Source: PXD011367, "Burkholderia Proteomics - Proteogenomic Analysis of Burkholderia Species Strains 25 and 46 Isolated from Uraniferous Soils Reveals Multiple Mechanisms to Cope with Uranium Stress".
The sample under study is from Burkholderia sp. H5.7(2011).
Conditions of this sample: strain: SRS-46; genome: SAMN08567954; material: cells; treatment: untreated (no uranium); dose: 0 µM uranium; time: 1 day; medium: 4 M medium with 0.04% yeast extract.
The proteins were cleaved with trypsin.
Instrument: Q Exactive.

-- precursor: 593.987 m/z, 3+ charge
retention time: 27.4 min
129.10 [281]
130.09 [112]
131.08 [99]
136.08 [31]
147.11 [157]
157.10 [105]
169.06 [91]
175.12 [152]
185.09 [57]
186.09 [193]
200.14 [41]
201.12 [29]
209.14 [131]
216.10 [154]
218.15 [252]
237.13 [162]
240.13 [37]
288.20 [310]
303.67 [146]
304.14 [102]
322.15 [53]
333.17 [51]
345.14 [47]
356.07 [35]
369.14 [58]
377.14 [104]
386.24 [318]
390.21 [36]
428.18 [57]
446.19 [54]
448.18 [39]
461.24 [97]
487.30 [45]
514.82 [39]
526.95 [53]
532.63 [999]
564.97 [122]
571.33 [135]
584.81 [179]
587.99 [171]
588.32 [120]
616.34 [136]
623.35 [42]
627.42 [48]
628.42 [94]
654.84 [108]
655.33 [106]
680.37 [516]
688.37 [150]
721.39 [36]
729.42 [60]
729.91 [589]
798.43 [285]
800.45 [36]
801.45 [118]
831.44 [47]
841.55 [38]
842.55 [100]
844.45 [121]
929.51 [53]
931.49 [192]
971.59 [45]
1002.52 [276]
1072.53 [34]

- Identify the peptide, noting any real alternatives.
  SPHVNKTSRDQLEIR
How sure: secure, 99%
Other possibilities: nothing close

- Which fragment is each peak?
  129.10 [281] ?
130.09 [112] ?
131.08 [99] ?
136.08 [31] ?
147.11 [157] ?
157.10 [105] a2
169.06 [91] ?
175.12 [152] y1
185.09 [57] b2
186.09 [193] ?
200.14 [41] ?
201.12 [29] ?
209.14 [131] ?
216.10 [154] ?
218.15 [252] ?
237.13 [162] ?
240.13 [37] ?
288.20 [310] y2
303.67 [146] ?
304.14 [102] b3-H2O
322.15 [53] b3
333.17 [51] ?
345.14 [47] ?
356.07 [35] ?
369.14 [58] ?
377.14 [104] ?
386.24 [318] ?
390.21 [36] ?
428.18 [57] ?
446.19 [54] ?
448.18 [39] ?
461.24 [97] ?
487.30 [45] ?
514.82 [39] ?
526.95 [53] ?
532.63 [999] y13(3+)
564.97 [122] y14(3+)
571.33 [135] ?
584.81 [179] ?
587.99 [171] precursor-H2O(3+)
588.32 [120] precursor-NH3(3+)
616.34 [136] ?
623.35 [42] y10(2+)
627.42 [48] ?
628.42 [94] ?
654.84 [108] ?
655.33 [106] ?
680.37 [516] y11(2+)
688.37 [150] ?
721.39 [36] y12-NH3(2+)
729.42 [60] ?
729.91 [589] y12(2+)
798.43 [285] y13(2+)
800.45 [36] ?
801.45 [118] ?
831.44 [47] ?
841.55 [38] ?
842.55 [100] ?
844.45 [121] ?
929.51 [53] y7
931.49 [192] ?
971.59 [45] ?
1002.52 [276] ?
1072.53 [34] ?
Further peaks fit a co-eluting peptide: GQASDIEIQAR, charge 2, m/z 594.31; its peaks: b2 186.09, y4 487.30, y5 616.34, y6 729.42, y7 844.45, y9 1002.52